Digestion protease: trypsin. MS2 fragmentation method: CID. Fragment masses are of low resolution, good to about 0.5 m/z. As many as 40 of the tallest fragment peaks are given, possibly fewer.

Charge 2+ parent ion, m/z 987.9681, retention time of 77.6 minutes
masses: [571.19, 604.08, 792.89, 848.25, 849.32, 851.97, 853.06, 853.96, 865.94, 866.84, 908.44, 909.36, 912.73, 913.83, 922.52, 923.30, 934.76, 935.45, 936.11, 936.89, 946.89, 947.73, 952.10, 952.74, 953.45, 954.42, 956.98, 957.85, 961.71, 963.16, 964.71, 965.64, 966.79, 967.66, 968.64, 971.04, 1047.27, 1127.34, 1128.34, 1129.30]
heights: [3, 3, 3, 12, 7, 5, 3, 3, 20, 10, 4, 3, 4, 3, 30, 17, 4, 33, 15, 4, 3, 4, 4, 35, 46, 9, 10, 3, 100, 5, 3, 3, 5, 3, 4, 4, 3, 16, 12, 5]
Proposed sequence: [Carbamidomethyl]-ILTEQNQDQPEDDFII
Chance of being right: 30%
Peak annotations:
m/z 1127.34: b9
m/z 848.25: y7
m/z 1128.34: b9+i
m/z 849.32: y7+i